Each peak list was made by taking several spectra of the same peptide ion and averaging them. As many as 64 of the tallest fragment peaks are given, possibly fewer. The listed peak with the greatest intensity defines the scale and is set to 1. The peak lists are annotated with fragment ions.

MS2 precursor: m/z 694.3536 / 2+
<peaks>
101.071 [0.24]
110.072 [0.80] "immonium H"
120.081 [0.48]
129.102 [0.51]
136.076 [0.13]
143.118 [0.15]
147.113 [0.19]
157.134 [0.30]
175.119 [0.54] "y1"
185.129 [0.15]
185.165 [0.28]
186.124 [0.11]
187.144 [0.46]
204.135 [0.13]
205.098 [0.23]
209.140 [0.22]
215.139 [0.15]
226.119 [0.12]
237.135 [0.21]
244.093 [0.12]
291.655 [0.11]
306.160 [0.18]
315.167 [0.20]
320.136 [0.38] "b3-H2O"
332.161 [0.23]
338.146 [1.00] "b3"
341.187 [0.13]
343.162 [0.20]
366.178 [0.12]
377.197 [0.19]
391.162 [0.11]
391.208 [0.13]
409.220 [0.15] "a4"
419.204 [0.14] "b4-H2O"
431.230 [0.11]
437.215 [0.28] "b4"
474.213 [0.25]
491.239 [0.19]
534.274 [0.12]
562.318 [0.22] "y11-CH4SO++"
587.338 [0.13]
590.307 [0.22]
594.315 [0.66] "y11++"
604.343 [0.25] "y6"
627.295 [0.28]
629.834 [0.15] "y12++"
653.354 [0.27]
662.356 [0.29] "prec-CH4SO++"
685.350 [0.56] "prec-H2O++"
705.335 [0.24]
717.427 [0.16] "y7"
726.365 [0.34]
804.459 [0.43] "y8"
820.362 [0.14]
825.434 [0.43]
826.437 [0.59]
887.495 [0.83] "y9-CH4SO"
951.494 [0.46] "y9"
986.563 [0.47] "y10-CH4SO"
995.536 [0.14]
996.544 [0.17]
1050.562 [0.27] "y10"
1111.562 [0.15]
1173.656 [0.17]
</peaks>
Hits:
#1 EAHVM[+15.9949]SLATSIGR [0.99]
Chemical formula: C57H98N18O20S; Calculated mass: 1386.6925 Da; From protein: Glutamate synthase [NADPH] large chain (gltB, P09831)

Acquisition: The origin of the sample is Escherichia coli. Ions fragmented via HCD.